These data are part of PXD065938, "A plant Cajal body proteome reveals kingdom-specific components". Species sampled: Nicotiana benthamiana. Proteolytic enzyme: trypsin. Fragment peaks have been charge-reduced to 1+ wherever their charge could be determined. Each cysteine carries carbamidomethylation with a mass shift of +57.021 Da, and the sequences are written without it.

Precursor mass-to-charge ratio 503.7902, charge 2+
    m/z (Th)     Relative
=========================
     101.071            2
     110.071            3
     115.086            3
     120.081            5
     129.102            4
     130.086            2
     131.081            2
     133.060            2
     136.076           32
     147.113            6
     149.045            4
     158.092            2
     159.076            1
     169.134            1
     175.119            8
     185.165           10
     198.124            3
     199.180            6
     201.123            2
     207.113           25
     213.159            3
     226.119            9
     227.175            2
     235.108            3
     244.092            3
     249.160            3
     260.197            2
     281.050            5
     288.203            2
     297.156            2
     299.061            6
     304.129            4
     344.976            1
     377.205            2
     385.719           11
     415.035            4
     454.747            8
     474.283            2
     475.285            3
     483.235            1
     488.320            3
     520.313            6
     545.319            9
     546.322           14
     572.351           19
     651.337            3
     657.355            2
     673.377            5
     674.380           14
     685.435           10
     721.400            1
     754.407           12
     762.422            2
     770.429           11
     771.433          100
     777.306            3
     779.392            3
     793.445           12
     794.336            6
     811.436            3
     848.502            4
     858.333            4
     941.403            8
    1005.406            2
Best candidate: ASYIGQLVR
P(correct): 0.90
Modified residues: none
Monoisotopic mass: 1005.5607 Da
Mass error: +5.1 ppm
Matched intensity: 18%
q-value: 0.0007
Order not fixed by the main ion series: A1-S2, G5-V8
Fragment ions: 175.119 [y1]; 572.351 [y5]; 685.435 [y6]; 848.502 [y7]; 159.076 [b2]; 158.092 [y1-NH3]; 304.129 [b3-H2O]; 131.081 [a2]; 101.071 [imm. Q]; 136.076 [imm. Y]